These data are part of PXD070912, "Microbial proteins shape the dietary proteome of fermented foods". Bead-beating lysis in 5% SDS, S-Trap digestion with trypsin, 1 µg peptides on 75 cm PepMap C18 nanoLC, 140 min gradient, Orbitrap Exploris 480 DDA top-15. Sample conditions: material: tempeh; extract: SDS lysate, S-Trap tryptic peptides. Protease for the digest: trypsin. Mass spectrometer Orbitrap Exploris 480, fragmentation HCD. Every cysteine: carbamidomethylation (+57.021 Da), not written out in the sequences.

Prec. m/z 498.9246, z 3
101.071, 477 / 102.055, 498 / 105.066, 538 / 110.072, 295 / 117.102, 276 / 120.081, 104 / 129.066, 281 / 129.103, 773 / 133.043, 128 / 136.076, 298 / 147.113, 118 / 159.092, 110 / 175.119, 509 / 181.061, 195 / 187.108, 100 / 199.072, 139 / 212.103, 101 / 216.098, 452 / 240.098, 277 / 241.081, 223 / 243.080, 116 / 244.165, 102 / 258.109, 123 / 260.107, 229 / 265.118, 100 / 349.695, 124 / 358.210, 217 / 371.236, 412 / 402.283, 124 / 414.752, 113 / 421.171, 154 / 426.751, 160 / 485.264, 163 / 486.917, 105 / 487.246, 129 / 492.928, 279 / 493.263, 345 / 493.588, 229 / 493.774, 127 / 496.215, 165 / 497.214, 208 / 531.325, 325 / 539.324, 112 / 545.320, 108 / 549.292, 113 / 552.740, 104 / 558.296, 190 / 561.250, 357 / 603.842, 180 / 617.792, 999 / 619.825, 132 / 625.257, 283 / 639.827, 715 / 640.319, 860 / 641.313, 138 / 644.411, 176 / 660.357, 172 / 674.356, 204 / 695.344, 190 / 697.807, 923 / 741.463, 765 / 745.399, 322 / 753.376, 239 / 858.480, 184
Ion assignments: y1 +K = 147.113, y3 +VR = 402.283, y4 +E = 531.325, y5 +L = 644.411, y6 +P = 741.463, y6²⁺ = 371.236, b2 +[-17.0265]-QQ = 240.098, y1-H2O = 129.103, y7-NH3²⁺ = 426.751, y10-NH3²⁺ = 619.825, a2 = 212.103, immonium Q = 101.071, immonium E = 102.055
Best hit: [-17.0265]-QQQEEQPLEVRK [almost certain]
Formula: C63H103N19O23
Error: +3.0 ppm
Intensity explained: 25%
Precursor neutral mass: 1493.752 Da